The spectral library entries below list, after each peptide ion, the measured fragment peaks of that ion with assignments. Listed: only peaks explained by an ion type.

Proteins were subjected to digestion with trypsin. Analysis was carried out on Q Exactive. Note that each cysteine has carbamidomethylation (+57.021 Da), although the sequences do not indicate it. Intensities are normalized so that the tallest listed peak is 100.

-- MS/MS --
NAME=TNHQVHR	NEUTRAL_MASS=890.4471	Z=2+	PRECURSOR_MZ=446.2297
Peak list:
110.071 ... 94 (imm(H)), 112.087 ... 6 (imm(R-NH3)), 157.108 ... 7 (y_1-H2O), 175.119 ... 99 (y_1), 199.071 ... 12 (b_2-NH3)
216.098 ... 8 (b_2), 252.110 ... 7 (NH internal), 266.124 ... 14 (HQ internal), 295.152 ... 8 (y_2-NH3), 312.178 ... 25 (y_2)
335.146 ... 11 (b_3-H2O), 336.132 ... 8 (b_3-NH3), 338.685 ... 69 (y_5(2+)), 353.157 ... 25 (b_3), 387.194 ... 10 (y_6-NH3(2+))
395.709 ... 8 (y_6(2+)), 411.246 ... 51 (y_3), 437.717 ... 31 (p-NH3(2+)), 464.189 ... 15 (b_4-NH3), 481.217 ... 11 (b_4)
521.296 ... 16 (y_4-H2O), 522.279 ... 9 (y_4-NH3), 539.305 ... 100 (y_4), 580.284 ... 9 (b_5), 676.364 ... 51 (y_5)
Confidence: 0.99

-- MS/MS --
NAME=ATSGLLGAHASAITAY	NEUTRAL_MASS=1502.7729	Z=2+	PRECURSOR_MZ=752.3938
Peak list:
136.076 ... 59 (imm(Y)), 145.097 ... 51 (a_2), 155.081 ... 14 (b_2-H2O), 173.092 ... 64 (b_2), 182.081 ... 100 (y_1)
209.103 ... 12 (AH internal), 242.114 ... 12 (b_3-H2O), 253.118 ... 49 (y_2), 258.145 ... 12 (SGL internal), 317.146 ... 8 (b_4)
354.167 ... 11 (y_3), 367.172 ... 10 (AHAS internal), 402.236 ... 15 (a_5), 412.219 ... 11 (b_5-H2O), 430.231 ... 13 (b_5)
543.314 ... 8 (b_6), 808.434 ... 25 (b_9), 879.467 ... 15 (b_10), 948.489 ... 13 (b_11-H2O), 966.501 ... 28 (b_11)
1009.545 ... 9 (a_12), 1019.521 ... 32 (b_12-H2O), 1037.537 ... 59 (b_12), 1150.619 ... 21 (b_13), 1233.663 ... 10 (b_14-H2O)
1234.671 ... 13 (b_14-H2O isotope), 1304.702 ... 8 (b_15-H2O)
Confidence: 0.99

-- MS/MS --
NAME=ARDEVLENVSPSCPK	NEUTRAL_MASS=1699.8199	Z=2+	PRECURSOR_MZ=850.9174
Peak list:
129.102 ... 24 (y_1-H2O), 147.113 ... 16 (y_1), 226.155 ... 25 (y_2-H2O), 244.166 ... 100 (y_2), 404.196 ... 13 (y_3)
588.283 ... 41 (y_5), 675.315 ... 23 (y_6), 684.370 ... 14 (b_6), 813.413 ... 13 (b_7), 841.911 ... 17 (p-H2O(2+))
927.458 ... 29 (b_8), 998.524 ... 23 (a_9), 1026.523 ... 16 (b_9), 1085.561 ... 34 (a_10), 1113.557 ... 42 (b_10)
Confidence: 0.99